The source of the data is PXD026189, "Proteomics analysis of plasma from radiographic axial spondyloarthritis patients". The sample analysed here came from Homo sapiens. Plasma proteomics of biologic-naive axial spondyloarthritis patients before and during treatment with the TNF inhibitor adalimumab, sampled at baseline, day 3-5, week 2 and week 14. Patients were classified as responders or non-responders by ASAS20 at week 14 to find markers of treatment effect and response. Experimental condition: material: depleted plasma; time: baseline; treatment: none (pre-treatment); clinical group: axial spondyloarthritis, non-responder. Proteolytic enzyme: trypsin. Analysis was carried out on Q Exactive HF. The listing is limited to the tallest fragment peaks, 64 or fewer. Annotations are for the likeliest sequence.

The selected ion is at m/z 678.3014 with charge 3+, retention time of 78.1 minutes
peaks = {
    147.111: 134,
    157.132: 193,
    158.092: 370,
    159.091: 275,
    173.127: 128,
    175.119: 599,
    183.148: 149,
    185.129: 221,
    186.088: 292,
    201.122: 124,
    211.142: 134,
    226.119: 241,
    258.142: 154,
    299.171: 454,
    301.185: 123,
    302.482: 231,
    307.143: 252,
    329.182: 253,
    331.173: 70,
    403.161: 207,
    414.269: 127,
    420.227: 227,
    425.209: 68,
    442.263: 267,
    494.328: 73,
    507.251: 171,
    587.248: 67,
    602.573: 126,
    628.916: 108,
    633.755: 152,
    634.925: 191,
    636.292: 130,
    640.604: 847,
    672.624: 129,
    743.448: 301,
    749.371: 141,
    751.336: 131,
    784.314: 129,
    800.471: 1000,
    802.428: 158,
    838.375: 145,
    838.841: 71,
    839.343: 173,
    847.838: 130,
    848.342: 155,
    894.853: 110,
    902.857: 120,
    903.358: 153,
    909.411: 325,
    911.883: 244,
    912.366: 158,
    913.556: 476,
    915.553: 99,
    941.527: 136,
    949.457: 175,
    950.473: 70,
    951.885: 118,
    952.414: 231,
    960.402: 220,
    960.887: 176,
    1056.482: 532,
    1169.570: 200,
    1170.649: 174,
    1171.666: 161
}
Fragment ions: {"175.119": "y1", "751.336": "y5", "838.375": "y6", "952.414": "y7", "847.838": "y13++", "911.883": "y14++", "960.402": "y15++", "640.604": "y15+++", "211.142": "b2", "158.092": "y1-NH3", "587.248": "y4-NH3", "838.841": "y13-H2O++", "839.343": "y13-NH3++", "902.857": "y14-H2O++", "903.358": "y14-NH3++", "951.885": "y15-NH3++", "183.148": "a2", "672.624": "parent-NH3+++", "425.209": "internal-PQQA", "159.091": "immonium W", "848.342": "y13++ M+1"}
Top hit: LPQQANDYLNSFNWER with a potassium ion in place of a proton (+37.956 Da) (unlocalised)
Match confidence: toss-up, 40%
Alternatives: something else - toss-up, 60%
Measured neutral mass: 2031.882 Da